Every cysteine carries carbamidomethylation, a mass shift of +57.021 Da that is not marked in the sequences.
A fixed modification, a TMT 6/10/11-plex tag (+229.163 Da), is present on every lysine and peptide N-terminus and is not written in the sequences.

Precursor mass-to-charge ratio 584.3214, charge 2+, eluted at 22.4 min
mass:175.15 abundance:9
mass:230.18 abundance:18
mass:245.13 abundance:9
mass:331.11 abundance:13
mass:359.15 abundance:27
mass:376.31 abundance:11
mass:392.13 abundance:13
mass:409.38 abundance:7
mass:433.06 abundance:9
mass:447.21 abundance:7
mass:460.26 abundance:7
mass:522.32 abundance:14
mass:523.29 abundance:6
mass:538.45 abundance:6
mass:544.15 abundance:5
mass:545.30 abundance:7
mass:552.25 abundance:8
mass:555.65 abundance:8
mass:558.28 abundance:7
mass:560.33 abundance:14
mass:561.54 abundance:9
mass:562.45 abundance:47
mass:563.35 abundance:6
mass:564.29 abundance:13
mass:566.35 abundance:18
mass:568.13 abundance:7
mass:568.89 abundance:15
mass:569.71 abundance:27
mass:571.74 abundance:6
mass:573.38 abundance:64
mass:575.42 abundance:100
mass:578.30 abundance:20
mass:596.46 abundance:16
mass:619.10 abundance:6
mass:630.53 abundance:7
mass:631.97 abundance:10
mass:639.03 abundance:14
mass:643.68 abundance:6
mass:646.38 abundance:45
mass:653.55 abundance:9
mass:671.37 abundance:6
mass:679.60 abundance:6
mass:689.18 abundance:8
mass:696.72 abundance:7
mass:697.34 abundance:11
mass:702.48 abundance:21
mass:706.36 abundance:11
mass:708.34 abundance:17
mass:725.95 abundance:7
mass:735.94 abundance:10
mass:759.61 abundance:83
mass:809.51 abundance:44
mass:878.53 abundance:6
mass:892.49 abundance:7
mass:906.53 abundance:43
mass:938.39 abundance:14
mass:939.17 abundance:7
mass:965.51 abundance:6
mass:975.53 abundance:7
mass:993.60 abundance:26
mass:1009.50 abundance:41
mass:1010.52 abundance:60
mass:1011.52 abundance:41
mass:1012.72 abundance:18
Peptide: ETWLFSR (prob. 0.99)
Mods: only the fixed ones
Molecular formula: C52[13C]4H83N12[15N]O14
Calculated mass: 1166.6287 Da
Precursor mass error: -0.4 ppm
Share of listed intensity explained: 42%
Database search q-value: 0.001
Precursor neutral mass: 1166.628 Da
Peak assignments:
175.15 y1
409.38 y3
522.32 y4
708.34 y5
809.51 y6
359.15 b1
460.26 b2
646.38 b3
759.61 b4
906.53 b5
993.60 b6
245.13 y2-NH3
392.13 y3-NH3
975.53 b6-H2O
331.11 a1
878.53 a5
965.51 a6
575.42 prec-H2O^2+
523.29 y4 iso1

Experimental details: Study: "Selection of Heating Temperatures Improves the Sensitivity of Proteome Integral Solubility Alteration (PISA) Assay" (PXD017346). Source organism: Homo sapiens. Conditions of this sample: material: cell line lysate. The enzyme used for digestion was trypsin. Mass spectrometer: Orbitrap Fusion. Fragmentation method: CID. MS2 resolution: low (0.5 m/z tolerance).